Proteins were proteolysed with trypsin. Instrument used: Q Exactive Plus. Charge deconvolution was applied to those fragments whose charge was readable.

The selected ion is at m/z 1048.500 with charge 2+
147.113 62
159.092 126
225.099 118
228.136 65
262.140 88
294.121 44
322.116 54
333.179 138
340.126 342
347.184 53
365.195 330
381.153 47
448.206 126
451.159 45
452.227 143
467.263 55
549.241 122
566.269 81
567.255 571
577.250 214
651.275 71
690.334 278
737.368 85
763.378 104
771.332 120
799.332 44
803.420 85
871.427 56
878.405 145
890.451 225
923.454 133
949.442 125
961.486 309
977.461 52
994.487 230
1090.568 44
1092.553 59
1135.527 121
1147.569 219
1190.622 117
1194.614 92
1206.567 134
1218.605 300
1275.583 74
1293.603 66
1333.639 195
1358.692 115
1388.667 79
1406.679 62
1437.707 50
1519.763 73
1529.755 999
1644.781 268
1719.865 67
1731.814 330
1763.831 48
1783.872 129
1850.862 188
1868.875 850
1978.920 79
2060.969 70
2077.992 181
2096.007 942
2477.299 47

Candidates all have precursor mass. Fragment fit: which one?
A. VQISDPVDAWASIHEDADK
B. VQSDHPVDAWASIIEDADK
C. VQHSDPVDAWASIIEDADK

VQHSDPVDAWASIIEDADK (C).

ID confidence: near certain
Peak identities:
* 147.11 = y(1)
* 159.09 = imm W
* 225.10 = HS internal
* 228.14 = b(2)
* 262.14 = y(2)
* 322.12 = HSD-H2O internal
* 333.18 = y(3)
* 340.13 = HSD internal
* 347.18 = b(3)-H2O
* 365.20 = b(3)
* 448.21 = y(4)
* 452.23 = b(4)
* 549.24 = b(5)-H2O
* 567.26 = b(5)
* 577.25 = y(5)
* 690.33 = y(6)
* 763.38 = b(7)
* 803.42 = y(7)
* 878.41 = b(8)
* 890.45 = y(8)
* 949.44 = b(9)
* 961.49 = y(9)
* 1135.53 = b(10)
* 1147.57 = y(10)
* 1206.57 = b(11)
* 1218.61 = y(11)
* 1275.58 = b(12)-H2O
* 1293.60 = b(12)
* 1333.64 = y(12)
* 1388.67 = b(13)-H2O
* 1406.68 = b(13)
* 1519.76 = b(14)
* 1529.76 = y(14)
* 1644.78 = y(15)
* 1731.81 = y(16)
* 1763.83 = b(16)
* 1850.86 = y(17)-H2O
* 1868.88 = y(17)
* 1978.92 = y(18)-H2O
* 2096.01 = precursor